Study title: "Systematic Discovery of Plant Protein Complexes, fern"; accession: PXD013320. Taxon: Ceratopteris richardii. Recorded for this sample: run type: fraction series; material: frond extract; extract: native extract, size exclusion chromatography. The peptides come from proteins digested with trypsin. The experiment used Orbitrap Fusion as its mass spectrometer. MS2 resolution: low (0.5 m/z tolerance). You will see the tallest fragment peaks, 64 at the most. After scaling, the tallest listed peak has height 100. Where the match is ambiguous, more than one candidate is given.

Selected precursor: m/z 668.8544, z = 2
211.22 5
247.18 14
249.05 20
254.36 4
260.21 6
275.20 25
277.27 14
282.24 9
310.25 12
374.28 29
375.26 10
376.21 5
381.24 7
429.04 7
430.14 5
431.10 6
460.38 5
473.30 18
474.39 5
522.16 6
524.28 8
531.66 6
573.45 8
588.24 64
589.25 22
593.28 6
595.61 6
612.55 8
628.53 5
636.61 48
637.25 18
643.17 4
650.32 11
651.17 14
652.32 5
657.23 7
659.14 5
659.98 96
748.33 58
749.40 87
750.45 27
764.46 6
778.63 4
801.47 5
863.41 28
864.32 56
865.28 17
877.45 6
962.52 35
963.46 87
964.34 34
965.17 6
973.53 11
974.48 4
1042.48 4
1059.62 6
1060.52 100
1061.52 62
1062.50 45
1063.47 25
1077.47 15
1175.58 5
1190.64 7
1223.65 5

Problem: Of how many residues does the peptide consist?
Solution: Residues: 12.

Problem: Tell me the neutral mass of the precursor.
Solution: 1335.694 Da, the result of (m/z minus 1.00728) times 2.

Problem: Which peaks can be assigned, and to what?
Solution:
y2: 260.21
y4: 460.38
y5: 573.45
y7: 801.47
y9: 973.53
y10: 1060.52
y11: 1223.65
y11++: 612.55
b2: 277.27
b7: 764.46
b8: 877.45
b10: 1077.47
b11: 1190.64
y10-H2O: 1042.48
b10-H2O: 1059.62
a2: 249.05
a6: 637.25
precursor-H2O++: 659.98
y9 isotope: 974.48
y10 isotope: 1061.52

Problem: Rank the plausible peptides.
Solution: IYSGDEVIAEIK (99%)

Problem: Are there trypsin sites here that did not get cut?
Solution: There are none.